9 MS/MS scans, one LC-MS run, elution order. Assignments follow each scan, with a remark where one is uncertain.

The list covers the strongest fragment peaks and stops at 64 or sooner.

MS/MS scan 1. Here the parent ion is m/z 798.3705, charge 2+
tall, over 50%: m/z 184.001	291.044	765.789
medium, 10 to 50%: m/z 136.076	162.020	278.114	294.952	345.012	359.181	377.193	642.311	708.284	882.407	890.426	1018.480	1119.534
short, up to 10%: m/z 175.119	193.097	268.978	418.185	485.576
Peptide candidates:
1. YNQATQTFHQW[Oxidation]R (confidence 0.75)
2. another sequence or form (confidence 0.25)
Fragment ions: 175.119 -> y1 | 377.193 -> y2 | 642.311 -> y4 | 890.426 -> y6 | 1018.480 -> y7 | 1119.534 -> y8 | 278.114 -> b2 | 359.181 -> y2-H2O | 136.076 -> imm. Y

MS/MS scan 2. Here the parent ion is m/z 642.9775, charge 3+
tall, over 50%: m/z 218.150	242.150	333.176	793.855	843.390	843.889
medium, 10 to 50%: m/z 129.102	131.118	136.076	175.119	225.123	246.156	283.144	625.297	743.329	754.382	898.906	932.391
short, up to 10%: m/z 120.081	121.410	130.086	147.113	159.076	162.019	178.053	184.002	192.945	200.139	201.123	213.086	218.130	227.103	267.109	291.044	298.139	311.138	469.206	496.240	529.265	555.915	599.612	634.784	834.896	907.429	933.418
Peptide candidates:
1. IQVTAEPEAPDGPAGPEAR with a sodium ion in place of a proton (+21.982 Da); the site is not settled (confidence 0.40)
2. another sequence or form (confidence 0.60)
Fragment ions: 175.119 -> y1 | 246.156 -> y2 | 754.382 -> y8 | 743.329 -> y15 2+ | 793.855 -> y16 2+ | 843.390 -> y17 2+ | 242.150 -> b2 | 898.906 -> y18-NH3 2+ | 225.123 -> b2-NH3 | 201.123 -> int. VT | 213.086 -> int. PD | 227.103 -> int. PE | 298.139 -> int. PEA | 843.889 -> y17 2+ isotope

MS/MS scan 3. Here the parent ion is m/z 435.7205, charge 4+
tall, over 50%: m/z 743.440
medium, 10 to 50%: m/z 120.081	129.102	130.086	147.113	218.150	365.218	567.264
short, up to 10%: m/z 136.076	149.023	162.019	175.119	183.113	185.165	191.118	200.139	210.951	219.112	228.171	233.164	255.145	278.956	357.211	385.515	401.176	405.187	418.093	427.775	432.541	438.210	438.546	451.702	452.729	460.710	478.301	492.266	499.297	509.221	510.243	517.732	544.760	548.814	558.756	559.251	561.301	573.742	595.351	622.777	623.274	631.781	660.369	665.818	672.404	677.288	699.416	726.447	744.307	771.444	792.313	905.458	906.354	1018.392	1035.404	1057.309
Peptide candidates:
1. VKEDRFEN[Deamidated]NELFAK (confidence 0.95)
Molecular formula: C77H118N20O26
Precursor error: +0.2 ppm
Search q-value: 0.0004
From protein: Protein diaphanous homolog 1 (DIAPH1, O60610)
Fragment ions: 147.113 -> y1 | 218.150 -> y2 | 365.218 -> y3 | 183.113 -> y3 2+ | 478.301 -> y4 | 228.171 -> b2 | 357.211 -> b3 | 452.729 -> b7 2+ | 510.243 -> b8 2+ | 567.264 -> b9 2+ | 631.781 -> b10 2+ | 129.102 -> y1-H2O | 130.086 -> y1-NH3 | 200.139 -> y2-H2O | 558.756 -> b9-NH3 2+ | 622.777 -> b10-H2O 2+ | 623.274 -> b10-NH3 2+ | 191.118 -> int. FA-CO | 219.112 -> int. FA | 401.176 -> int. EDR | 120.081 -> imm. F

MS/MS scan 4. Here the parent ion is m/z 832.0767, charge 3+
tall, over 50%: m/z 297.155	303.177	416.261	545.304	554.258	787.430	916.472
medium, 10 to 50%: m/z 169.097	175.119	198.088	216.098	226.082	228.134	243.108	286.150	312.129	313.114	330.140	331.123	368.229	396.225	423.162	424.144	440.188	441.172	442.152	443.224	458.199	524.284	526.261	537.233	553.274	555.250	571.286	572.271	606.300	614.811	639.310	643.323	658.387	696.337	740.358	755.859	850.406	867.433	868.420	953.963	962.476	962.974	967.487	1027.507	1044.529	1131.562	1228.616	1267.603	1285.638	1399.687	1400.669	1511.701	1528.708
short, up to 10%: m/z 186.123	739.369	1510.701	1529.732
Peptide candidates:
1. QNSQLPAQVQN[Deamidated]GPSQEELEIQR (confidence 0.95)
Molecular formula: C103H168N32O40
Precursor error: -0.5 ppm
From protein: Protein enabled homolog (ENAH, Q8N8S7)
Fragment ions: 175.119 -> y1 | 303.177 -> y2 | 416.261 -> y3 | 545.304 -> y4 | 658.387 -> y5 | 787.430 -> y6 | 916.472 -> y7 | 1044.529 -> y8 | 1131.562 -> y9 | 1228.616 -> y10 | 614.811 -> y10 2+ | 1285.638 -> y11 | 643.323 -> y11 2+ | 1400.669 -> y12 | 1528.708 -> y13 | 962.476 -> y17 2+ | 243.108 -> b2 | 330.140 -> b3 | 458.199 -> b4 | 571.286 -> b5 | 739.369 -> b7 | 867.433 -> b8 | 286.150 -> y2-NH3 | 1027.507 -> y8-NH3 | 606.300 -> y10-NH3 2+ | 1510.701 -> y13-H2O | 1511.701 -> y13-NH3 | 755.859 -> y13-H2O 2+ | 953.963 -> y17-NH3 2+ | 226.082 -> b2-NH3 | 312.129 -> b3-H2O | 313.114 -> b3-NH3 | 440.188 -> b4-H2O | 441.172 -> b4-NH3 | 553.274 -> b5-H2O | 554.258 -> b5-NH3 | 850.406 -> b8-NH3 | 169.097 -> int. PA | 198.088 -> int. SQ-H2O | 216.098 -> int. SQ | 228.134 -> int. QV | 297.155 -> int. PAQ | 396.225 -> int. PAQV | 443.224 -> int. NSQL | 524.284 -> int. PAQVQ | 639.310 -> int. PAQVQN[Deamidated] | 962.974 -> y17 2+ isotope

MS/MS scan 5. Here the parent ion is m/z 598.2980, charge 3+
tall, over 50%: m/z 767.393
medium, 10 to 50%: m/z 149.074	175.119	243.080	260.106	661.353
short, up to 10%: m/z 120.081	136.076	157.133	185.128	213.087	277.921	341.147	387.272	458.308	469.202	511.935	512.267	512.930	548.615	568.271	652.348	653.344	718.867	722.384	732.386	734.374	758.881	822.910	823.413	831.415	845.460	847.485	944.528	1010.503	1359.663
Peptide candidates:
1. MQPDQQVVINC[Carbamidomethyl]AIVR with a sodium ion in place of a proton (+21.982 Da); the site is not settled (confidence 0.90)
From protein: Vasodilator-stimulated phosphoprotein (VASP, P50552)
Fragment ions: 175.119 -> y1 | 387.272 -> y3 | 458.308 -> y4 | 732.386 -> y6 | 845.460 -> y7 | 944.528 -> y8 | 718.867 -> y12 2+ | 767.393 -> y13 2+ | 511.935 -> y13 3+ | 831.415 -> y14 2+ | 260.106 -> b2 | 758.881 -> y13-NH3 2+ | 822.910 -> y14-NH3 2+ | 243.080 -> b2-NH3 | 157.133 -> int. AI-CO | 185.128 -> int. AI | 823.413 -> y14-NH3 2+ isotope

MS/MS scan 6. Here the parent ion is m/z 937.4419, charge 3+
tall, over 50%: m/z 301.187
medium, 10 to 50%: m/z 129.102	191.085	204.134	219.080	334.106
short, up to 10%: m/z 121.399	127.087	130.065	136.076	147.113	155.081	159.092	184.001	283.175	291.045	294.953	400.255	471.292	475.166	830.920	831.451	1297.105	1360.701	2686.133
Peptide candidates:
1. M[Oxidation]ADGTC[Carbamidomethyl]QDAAIVGYKDSPSVWAAVPGK (confidence 0.90)
Molecular formula: C121H188N32O41S2
Precursor error: -0.4 ppm
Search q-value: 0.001
From protein: Profilin-1 (PFN1, P07737)
Fragment ions: 147.113 -> y1 | 204.134 -> y2 | 301.187 -> y3 | 400.255 -> y4 | 471.292 -> y5 | 219.080 -> b2 | 334.106 -> b3 | 129.102 -> y1-H2O | 283.175 -> y3-H2O | 155.081 -> b2-CH4SO | 191.085 -> a2 | 136.076 -> imm. Y | 159.092 -> imm. W

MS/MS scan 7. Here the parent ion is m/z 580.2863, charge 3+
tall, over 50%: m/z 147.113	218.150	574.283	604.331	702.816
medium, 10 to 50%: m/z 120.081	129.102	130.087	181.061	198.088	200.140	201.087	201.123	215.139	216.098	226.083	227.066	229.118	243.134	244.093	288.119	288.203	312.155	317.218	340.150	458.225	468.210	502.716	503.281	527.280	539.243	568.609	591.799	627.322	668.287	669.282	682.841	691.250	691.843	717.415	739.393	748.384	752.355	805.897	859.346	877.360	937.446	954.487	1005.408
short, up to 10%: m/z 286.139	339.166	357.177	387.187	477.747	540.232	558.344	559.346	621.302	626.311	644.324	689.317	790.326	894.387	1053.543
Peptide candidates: unassigned

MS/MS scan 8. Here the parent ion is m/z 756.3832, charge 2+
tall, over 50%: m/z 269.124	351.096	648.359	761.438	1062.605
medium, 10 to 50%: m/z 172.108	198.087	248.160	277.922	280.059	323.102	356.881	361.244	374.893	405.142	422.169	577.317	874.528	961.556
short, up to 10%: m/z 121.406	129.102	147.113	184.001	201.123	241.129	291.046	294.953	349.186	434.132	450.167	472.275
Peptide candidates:
1. AGC[Trioxidation]AVTSLLASELTK (confidence 0.85)
2. another sequence or form (confidence 0.15)
Molecular formula: C62H110N16O25S
Precursor error: -2.0 ppm
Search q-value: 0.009
From protein: Protein diaphanous homolog 1 (DIAPH1, O60610)
Fragment ions: 147.113 -> y1 | 248.160 -> y2 | 361.244 -> y3 | 577.317 -> y5 | 648.359 -> y6 | 761.438 -> y7 | 874.528 -> y8 | 961.556 -> y9 | 1062.605 -> y10 | 280.059 -> b3 | 351.096 -> b4 | 450.167 -> b5 | 129.102 -> y1-H2O | 472.275 -> y4-H2O | 323.102 -> a4 | 422.169 -> a5 | 201.123 -> int. VT

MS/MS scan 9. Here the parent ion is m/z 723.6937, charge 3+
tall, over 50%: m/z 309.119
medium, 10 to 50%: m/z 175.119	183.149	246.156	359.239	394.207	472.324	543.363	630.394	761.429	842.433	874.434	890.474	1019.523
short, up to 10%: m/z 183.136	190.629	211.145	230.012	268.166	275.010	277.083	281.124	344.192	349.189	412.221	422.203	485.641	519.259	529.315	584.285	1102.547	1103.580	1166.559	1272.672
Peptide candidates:
1. GN[Ammonia-loss]GPLPLGGSGLM[Oxidation]EEMSALLAR (confidence 0.70)
2. another sequence or form (confidence 0.30)
Fragment ions: 175.119 -> y1 | 246.156 -> y2 | 359.239 -> y3 | 472.324 -> y4 | 543.363 -> y5 | 630.394 -> y6 | 761.429 -> y7 | 890.474 -> y8 | 1019.523 -> y9 | 1166.559 -> y10 | 874.434 -> y17 2+ | 309.119 -> b4 | 422.203 -> b5 | 519.259 -> b6 | 281.124 -> a4 | 394.207 -> a5 | 183.149 -> int. PL-CO | 211.145 -> int. PL | 268.166 -> int. GPL | 277.083 -> int. M[Oxidation]E | 412.221 -> int. PLGGS

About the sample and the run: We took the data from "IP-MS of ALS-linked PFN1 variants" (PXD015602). In terms of species, the sample is from Homo sapiens. Digestion protease: trypsin. Spectra were acquired by HCD fragmentation; the instrument was Q Exactive.